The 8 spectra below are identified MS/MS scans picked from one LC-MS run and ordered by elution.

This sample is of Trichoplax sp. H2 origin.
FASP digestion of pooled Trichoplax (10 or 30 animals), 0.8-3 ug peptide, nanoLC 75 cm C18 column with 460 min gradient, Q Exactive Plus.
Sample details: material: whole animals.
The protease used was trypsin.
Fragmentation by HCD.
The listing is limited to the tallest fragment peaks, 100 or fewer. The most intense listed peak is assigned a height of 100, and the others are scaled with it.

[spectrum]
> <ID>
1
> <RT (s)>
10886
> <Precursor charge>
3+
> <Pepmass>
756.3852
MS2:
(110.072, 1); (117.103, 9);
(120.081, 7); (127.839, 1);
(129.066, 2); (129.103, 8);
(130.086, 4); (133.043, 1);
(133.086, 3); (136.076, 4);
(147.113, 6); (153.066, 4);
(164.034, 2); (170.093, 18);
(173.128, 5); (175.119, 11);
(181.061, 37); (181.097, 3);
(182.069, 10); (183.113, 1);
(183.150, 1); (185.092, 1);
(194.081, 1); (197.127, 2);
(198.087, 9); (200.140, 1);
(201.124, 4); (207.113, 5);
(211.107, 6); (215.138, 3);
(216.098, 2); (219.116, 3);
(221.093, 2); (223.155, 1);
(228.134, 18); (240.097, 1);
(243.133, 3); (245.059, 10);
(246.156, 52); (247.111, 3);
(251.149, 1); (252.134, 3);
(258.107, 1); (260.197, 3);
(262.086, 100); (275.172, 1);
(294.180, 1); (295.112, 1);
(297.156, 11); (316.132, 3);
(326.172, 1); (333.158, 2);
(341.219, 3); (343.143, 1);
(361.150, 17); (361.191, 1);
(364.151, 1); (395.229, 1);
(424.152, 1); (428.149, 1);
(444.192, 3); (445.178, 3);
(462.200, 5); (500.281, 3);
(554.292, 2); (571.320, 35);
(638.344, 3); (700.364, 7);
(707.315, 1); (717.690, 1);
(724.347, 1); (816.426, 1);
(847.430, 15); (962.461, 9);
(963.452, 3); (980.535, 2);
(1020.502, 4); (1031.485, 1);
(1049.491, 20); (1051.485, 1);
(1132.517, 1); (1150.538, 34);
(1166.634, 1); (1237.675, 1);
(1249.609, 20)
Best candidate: VQLEEQSSEASVDKVTNYIK - 0.90
PTMs: none
Neutral mass: 2266.134 Da
Stretches of unproven order: V1-Q2, E4-E9, S11-V12, D13-V15, T16-Y18
Fragment ions: 147.113: y1 | 260.197: y2 | 638.344: y5 | 980.535: y8 | 1166.634: y10 | 1237.675: y11 | 1020.502: y18^2 | 228.134: b2 | 341.219: b3 | 129.103: y1-H2O | 130.086: y1-NH3 | 211.107: b2-NH3 | 200.140: a2 | 136.076: imm Y
Another precursor seems to contribute: NM(+15.99)VTSDFEPLDAR (2+), giving 175.119: y1 | 246.156: y2 | 262.086: b2 | 361.150: b3 | 462.200: b4 | 571.320: y5 | 700.364: y6 | 847.430: y7 | 962.461: y8 | 1049.491: y9 | 1150.538: y10 | 1249.609: y11

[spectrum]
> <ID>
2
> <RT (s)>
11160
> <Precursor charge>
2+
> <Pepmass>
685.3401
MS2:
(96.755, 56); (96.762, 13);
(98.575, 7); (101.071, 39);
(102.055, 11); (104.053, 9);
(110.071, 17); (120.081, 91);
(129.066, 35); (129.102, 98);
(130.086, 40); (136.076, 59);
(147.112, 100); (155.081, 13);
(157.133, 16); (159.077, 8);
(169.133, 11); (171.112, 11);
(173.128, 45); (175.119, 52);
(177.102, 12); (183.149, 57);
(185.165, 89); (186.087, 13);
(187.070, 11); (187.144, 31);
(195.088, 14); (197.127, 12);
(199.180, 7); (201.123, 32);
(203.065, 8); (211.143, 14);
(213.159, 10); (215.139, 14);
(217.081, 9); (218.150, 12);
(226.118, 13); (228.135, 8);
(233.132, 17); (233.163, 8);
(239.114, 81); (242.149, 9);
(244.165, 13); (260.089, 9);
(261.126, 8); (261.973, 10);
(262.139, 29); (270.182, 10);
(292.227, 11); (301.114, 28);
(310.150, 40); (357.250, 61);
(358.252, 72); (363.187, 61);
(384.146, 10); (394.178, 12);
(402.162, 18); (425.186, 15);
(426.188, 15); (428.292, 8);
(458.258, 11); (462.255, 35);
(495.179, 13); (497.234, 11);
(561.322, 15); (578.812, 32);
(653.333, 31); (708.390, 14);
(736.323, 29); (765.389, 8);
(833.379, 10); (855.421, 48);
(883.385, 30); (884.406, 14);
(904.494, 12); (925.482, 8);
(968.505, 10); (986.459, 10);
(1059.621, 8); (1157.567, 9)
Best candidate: AGGDTIM(+15.99)FVVTDK - 0.99
PTMs: oxidation on M7
Neutral mass: 1368.666 Da
Stretches of unproven order: A1-G2
Fragment ions: 147.112: y1 | 262.139: y2 | 363.187: y3 | 462.255: y4 | 561.322: y5 | 708.390: y6 | 855.421: y7 | 968.505: y8 | 129.066: b2 | 186.087: b3 | 301.114: b4 | 402.162: b5 | 129.102: y1-H2O | 130.086: y1-NH3 | 497.234: b6-H2O | 101.071: a2 | 653.333: parent-CH4SO^2 | 394.178: int. M(+15.99)FV | 104.053: imm M | 120.081: imm F

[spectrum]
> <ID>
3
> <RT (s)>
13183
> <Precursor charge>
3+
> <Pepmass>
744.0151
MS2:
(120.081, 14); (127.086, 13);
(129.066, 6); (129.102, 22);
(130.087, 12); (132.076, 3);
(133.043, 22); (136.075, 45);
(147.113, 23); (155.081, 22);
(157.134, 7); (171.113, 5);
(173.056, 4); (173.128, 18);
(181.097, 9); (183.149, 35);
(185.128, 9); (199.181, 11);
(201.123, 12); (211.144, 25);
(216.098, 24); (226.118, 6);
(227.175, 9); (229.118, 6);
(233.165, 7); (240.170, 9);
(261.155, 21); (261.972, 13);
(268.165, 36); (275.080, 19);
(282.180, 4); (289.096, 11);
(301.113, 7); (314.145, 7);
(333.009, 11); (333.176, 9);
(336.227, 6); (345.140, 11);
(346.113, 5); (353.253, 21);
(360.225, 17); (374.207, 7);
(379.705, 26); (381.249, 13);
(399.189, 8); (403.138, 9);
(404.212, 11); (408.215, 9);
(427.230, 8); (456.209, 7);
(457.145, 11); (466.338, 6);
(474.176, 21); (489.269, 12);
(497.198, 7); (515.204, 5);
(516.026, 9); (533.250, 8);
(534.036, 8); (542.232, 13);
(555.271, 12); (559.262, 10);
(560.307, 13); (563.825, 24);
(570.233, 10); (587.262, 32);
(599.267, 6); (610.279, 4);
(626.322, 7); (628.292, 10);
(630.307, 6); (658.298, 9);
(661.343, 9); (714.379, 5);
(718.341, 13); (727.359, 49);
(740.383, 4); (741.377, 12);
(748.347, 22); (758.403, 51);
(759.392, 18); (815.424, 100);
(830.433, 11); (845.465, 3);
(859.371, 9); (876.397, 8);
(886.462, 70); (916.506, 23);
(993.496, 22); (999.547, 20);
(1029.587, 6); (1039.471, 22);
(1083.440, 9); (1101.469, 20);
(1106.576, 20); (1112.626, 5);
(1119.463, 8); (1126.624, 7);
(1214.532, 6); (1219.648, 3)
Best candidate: TNEPLYLC(+57.02)SIYQSQEAGEK - 0.99
PTMs: carbamidomethylation on C8
Neutral mass: 2229.023 Da
Stretches of unproven order: T1-N2, P4-L5, L7-I10, S13-Q14, G17-E18
Fragment ions: 147.113: y1 | 333.176: y3 | 404.212: y4 | 533.250: y5 | 748.347: y7 | 876.397: y8 | 1039.471: y9 | 216.098: b2 | 345.140: b3 | 555.271: b5 | 718.341: b6 | 129.102: y1-H2O | 130.087: y1-NH3 | 859.371: y8-NH3 | 133.043: imm C(cam) | 136.075: imm Y
Another precursor seems to contribute: GPLIIYNADNGIVK (2+), giving 155.081: b2 | 268.165: b3 | 381.249: b4 | 830.433: y8 | 993.496: y9 | 1106.576: y10

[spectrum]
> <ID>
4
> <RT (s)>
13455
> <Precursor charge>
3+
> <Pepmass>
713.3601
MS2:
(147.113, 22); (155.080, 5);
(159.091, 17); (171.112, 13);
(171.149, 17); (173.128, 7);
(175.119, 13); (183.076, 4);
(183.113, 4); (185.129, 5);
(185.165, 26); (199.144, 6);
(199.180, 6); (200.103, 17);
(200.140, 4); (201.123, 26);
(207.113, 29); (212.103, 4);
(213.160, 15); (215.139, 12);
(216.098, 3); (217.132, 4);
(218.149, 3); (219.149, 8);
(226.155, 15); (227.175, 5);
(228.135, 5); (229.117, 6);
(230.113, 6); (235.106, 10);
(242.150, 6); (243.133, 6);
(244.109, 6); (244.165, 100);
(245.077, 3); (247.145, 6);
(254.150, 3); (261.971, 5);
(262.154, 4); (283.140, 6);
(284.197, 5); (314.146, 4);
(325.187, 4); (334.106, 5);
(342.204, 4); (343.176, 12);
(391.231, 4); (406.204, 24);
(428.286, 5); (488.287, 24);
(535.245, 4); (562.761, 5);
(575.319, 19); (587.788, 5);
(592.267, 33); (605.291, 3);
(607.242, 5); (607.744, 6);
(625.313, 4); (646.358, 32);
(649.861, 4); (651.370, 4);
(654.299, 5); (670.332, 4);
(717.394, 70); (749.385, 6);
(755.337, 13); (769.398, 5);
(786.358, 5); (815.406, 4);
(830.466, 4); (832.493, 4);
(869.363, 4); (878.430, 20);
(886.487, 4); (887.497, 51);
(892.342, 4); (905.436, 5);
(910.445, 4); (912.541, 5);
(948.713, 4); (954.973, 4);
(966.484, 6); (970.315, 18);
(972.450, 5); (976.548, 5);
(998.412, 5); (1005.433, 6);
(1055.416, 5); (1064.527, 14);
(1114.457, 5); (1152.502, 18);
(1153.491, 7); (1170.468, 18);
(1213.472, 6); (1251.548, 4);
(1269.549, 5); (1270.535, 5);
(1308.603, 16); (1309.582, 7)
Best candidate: LSDTTEKDDFVGIAASPFPK - 0.99
PTMs: none
Neutral mass: 2137.058 Da
Stretches of unproven order: L1-S2, D3-D9
Fragment ions: 147.113: y1 | 244.165: y2 | 391.231: y3 | 488.287: y4 | 575.319: y5 | 646.358: y6 | 717.394: y7 | 830.466: y8 | 887.497: y9 | 201.123: b2 | 1005.433: b9 | 1152.502: b10 | 1308.603: b12 | 226.155: y2-H2O | 183.113: b2-H2O | 173.128: a2 | 212.103: int. AAS-H2O | 230.113: int. AAS | 242.150: int. GIA
Another precursor seems to contribute: AQNIGWVVVGDENYGEGSSR (3+), giving 175.119: y1 | 200.103: b2 | 314.146: b3 | 406.204: y4 | 535.245: y5 | 592.267: y6 | 670.332: b6 | 769.398: b7 | 998.412: y9 | 1170.468: y11

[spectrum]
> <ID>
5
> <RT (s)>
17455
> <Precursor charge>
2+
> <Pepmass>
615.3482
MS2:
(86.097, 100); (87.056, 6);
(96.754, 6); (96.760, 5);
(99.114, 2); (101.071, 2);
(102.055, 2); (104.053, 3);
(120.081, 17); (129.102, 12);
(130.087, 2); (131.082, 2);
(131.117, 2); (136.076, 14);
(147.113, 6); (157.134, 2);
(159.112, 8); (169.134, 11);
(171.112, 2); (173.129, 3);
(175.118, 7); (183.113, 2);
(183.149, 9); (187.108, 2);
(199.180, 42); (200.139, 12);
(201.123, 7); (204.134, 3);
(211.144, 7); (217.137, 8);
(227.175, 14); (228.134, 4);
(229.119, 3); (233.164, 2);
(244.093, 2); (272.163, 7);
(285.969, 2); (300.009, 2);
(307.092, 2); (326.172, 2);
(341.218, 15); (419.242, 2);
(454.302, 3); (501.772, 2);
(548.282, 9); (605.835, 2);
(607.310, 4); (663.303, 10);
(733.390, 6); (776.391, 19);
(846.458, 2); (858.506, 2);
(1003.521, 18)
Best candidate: LINLLDEFPR - 0.99
PTMs: none
Neutral mass: 1228.682 Da
Stretches of unproven order: F8-P9
Fragment ions: 175.118: y1 | 419.242: y3 | 548.282: y4 | 663.303: y5 | 776.391: y6 | 1003.521: y8 | 227.175: b2 | 341.218: b3 | 454.302: b4 | 199.180: a2 | 200.139: int. IN-CO | 201.123: int. LD-CO | 228.134: int. IN | 229.119: int. LD | 86.097: imm L/I | 87.056: imm N | 102.055: imm E | 120.081: imm F

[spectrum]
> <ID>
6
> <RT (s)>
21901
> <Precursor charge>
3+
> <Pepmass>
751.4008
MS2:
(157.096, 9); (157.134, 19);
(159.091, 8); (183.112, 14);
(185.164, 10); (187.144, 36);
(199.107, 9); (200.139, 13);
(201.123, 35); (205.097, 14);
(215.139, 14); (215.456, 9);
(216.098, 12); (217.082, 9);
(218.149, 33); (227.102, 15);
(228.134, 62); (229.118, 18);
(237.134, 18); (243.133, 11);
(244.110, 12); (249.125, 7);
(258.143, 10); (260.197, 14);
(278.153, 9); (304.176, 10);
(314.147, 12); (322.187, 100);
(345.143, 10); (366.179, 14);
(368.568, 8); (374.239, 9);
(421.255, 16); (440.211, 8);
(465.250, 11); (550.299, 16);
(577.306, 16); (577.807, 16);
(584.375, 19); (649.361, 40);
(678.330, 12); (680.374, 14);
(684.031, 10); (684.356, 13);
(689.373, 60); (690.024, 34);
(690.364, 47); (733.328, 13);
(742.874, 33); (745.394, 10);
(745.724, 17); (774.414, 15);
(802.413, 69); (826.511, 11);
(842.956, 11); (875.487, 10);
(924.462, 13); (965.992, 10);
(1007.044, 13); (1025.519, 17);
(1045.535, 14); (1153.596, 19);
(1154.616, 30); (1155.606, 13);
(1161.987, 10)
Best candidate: AIHVEVPEPESHTLEPLGVAK - 0.90
PTMs: none
Neutral mass: 2251.181 Da
Stretches of unproven order: A1-I2, P7-E8, P9-T13, L14-E15, P16-L17, G18-V19, A20-K21
Fragment ions: 218.149: y2 | 374.239: y4 | 584.375: y6 | 826.511: y8 | 689.373: y13^2 | 802.413: y15^2 | 965.992: y18^2 | 690.024: y19^3 | 322.187: b3 | 421.255: b4 | 550.299: b5 | 649.361: b6 | 200.139: y2-H2O | 201.123: y2-NH3 | 680.374: y13-H2O^2 | 842.956: y16-H2O^2 | 1025.519: y19-H2O^2 | 304.176: b3-H2O | 157.134: a2 | 745.394: parent-H2O^3 | 745.724: parent-NH3^3 | 157.096: int. GV | 187.144: int. TL-CO | 199.107: int. PE-CO | 215.139: int. TL | 217.082: int. ES | 227.102: int. PE | 228.134: int. GVA | 229.118: int. VE | 237.134: int. HV | 243.133: int. LE | 366.179: int. HVE | 690.364: y19^3 M+1

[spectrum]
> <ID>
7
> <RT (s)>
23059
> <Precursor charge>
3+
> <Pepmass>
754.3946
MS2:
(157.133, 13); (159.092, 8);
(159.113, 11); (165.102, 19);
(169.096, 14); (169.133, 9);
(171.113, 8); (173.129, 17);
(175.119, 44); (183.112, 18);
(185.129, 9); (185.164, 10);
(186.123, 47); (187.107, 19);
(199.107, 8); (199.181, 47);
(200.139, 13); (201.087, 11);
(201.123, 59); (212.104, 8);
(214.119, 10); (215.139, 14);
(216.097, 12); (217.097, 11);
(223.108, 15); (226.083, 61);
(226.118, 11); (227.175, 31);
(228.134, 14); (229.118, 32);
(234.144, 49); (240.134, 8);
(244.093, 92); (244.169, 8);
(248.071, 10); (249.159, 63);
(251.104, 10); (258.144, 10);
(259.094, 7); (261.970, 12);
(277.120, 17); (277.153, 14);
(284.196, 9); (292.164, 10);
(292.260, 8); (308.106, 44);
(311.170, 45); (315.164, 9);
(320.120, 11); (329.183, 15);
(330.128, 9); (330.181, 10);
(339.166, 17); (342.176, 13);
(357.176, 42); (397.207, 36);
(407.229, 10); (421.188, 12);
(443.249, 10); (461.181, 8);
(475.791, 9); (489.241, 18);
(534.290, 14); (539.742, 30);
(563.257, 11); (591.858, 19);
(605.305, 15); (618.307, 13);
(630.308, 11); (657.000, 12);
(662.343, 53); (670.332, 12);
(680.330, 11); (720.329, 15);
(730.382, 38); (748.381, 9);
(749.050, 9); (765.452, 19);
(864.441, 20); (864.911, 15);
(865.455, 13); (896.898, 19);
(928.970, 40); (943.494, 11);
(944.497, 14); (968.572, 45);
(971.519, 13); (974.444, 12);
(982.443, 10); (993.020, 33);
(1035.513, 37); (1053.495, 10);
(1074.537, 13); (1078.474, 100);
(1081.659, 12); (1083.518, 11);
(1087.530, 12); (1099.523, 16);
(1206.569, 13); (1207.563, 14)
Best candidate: LYKEDGSLFEEGKGVVLYSK - 0.90
PTMs: none
Neutral mass: 2260.162 Da
Stretches of unproven order: D5-E11, G12-K13, G14-L17, S19-K20
Fragment ions: 234.144: y2 | 397.207: y3 | 199.107: y3^2 | 765.452: y7 | 475.791: y9^2 | 864.441: y16^2 | 928.970: y17^2 | 993.020: y18^2 | 662.343: y18^3 | 1074.537: y19^2 | 277.153: b2 | 534.290: b4 | 1035.513: b9-H2O | 249.159: a2 | 748.381: parent-H2O^3

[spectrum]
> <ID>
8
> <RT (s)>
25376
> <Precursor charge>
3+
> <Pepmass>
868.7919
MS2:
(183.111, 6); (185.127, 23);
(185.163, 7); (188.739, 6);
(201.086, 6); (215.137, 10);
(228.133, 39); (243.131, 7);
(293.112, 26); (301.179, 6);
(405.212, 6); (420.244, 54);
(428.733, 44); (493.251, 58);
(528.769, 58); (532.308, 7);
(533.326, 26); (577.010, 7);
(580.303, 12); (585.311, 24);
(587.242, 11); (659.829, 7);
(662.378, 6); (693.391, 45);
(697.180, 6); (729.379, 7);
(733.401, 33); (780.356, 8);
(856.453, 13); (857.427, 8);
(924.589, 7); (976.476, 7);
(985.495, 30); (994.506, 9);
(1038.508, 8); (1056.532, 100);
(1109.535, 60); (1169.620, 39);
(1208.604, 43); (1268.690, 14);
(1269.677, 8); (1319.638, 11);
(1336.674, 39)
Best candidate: HSLIELYEALVQVDNFAEISSVK - 0.99
PTMs: none
Neutral mass: 2603.354 Da
Stretches of unproven order: H1-E5, N15-F16, S20-K23
Fragment ions: 420.244: y4 | 533.326: y5 | 662.378: y6 | 733.401: y7 | 994.506: y9 | 1109.535: y10 | 1208.604: y11 | 1336.674: y12 | 580.303: b5 | 693.391: b6 | 856.453: b7 | 428.733: b7^2 | 985.495: b8 | 493.251: b8^2 | 1056.532: b9 | 528.769: b9^2 | 1169.620: b10 | 585.311: b10^2 | 1268.690: b11 | 1319.638: y12-NH3 | 659.829: y12-H2O^2 | 1038.508: b9-H2O | 185.127: int. AL | 201.086: int. EA | 215.137: int. IE-CO | 228.133: int. VQ | 243.131: int. IE | 293.112: int. YE